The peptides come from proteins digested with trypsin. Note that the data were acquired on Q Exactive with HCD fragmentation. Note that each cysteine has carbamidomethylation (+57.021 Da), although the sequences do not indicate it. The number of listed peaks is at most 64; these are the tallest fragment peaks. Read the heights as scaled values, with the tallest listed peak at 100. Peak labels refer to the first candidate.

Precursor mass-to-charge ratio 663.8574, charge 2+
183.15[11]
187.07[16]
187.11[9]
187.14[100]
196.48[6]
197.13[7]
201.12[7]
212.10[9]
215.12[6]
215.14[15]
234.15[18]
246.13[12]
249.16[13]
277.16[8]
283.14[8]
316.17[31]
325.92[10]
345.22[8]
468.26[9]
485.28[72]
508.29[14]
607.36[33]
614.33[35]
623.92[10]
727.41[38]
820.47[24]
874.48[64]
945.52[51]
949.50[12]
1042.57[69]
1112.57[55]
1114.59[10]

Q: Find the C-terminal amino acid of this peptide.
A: It is arginine (R).

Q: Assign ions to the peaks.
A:
ion	m/z
a2	187.14
b2-H2O	197.13
b2	215.14
y3	345.22
y4	508.29
y5	607.36
y7	820.47
y8	949.50
y9	1112.57

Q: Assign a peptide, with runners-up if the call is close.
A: TIYENVVYGLR (confidence 99%)

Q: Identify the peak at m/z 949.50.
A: mz=949.50; ion=y8; description=the last 8 residues (ENVVYGLR), charge 1+

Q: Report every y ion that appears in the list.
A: y3, y4, y5, y7, y8 and y9.

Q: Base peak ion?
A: The peak at m/z 187.14 comes from a2, that is, the first 2 residues (TI), charge 1+, minus CO.